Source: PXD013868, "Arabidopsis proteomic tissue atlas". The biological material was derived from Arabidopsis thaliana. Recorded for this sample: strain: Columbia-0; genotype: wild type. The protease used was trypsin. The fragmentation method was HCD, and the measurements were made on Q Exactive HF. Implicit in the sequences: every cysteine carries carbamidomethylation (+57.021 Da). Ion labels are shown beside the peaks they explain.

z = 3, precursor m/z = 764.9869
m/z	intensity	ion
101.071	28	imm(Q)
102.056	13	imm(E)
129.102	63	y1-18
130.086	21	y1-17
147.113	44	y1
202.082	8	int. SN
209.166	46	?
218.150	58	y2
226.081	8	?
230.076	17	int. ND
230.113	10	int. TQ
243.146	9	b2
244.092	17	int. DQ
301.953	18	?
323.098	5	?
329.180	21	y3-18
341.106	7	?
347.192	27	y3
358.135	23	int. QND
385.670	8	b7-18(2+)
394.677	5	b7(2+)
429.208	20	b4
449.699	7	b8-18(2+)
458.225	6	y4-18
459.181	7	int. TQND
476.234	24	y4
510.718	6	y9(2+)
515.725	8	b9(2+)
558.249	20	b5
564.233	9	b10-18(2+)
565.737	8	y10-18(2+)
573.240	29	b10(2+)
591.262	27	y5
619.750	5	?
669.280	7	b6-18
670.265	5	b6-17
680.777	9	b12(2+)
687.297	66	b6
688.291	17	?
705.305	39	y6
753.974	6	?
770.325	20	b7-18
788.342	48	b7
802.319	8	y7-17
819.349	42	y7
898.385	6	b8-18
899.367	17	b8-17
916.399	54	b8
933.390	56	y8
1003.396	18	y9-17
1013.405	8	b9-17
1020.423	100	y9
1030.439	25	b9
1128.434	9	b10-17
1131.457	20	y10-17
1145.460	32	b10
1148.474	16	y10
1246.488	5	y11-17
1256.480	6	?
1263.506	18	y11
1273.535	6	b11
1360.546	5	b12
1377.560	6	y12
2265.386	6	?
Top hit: KNGEEETQNDQSNNNDEEAK, probability 0.99
Modifications: none | Formula: C87H137N29O44 | Precursor error: +0.6 ppm | Cleavages seen: 17 of 19 | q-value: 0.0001 | Precursor neutral mass: 2291.939 Da | Order taken from the database: K1-N2, G3-E4